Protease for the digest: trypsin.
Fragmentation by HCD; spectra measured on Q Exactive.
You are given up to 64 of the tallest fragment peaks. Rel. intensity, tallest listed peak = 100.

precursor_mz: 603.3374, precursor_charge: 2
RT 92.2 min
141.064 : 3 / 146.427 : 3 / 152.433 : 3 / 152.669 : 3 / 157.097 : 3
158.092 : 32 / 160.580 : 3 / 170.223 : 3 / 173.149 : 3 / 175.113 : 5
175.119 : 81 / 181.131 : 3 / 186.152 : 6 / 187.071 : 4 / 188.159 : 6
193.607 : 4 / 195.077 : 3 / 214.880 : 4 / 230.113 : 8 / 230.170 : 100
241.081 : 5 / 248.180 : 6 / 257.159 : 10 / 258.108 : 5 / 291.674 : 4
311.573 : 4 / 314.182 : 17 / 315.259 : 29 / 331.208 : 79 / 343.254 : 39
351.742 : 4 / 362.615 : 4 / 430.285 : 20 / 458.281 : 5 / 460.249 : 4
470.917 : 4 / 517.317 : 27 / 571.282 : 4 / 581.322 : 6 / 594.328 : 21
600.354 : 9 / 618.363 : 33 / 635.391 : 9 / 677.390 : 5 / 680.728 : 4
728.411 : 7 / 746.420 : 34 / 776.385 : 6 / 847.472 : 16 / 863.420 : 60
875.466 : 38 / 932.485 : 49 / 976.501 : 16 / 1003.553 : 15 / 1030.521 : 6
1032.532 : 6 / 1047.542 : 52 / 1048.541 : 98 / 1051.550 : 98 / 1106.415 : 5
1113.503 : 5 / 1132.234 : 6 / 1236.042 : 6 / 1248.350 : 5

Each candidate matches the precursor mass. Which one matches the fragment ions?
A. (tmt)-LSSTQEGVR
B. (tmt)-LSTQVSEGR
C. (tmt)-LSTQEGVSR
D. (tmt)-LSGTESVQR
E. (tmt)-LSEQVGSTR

A fits best. For the b and y ions, the match counts are 12 for A, 5 for B, 5 for C, 5 for D and 5 for E.

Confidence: 99%
Interpreted peaks:
- 157.097: int. GV
- 158.092: y1-NH3
- 175.119: y1
- 187.071: int. EG
- 230.113: int. TQ
- 230.170: intact tag
- 257.159: y2-NH3
- 258.108: int. QE
- 314.182: y3-NH3
- 315.259: a1
- 331.208: y3
- 343.254: b1
- 430.285: b2
- 460.249: y4
- 517.317: b3
- 571.282: y5-NH3
- 594.328: precursor-H2O++
- 600.354: b4-H2O
- 618.363: b4
- 728.411: b5-H2O
- 746.420: b5
- 776.385: y7
- 847.472: a6
- 863.420: y8
- 875.466: b6
- 932.485: b7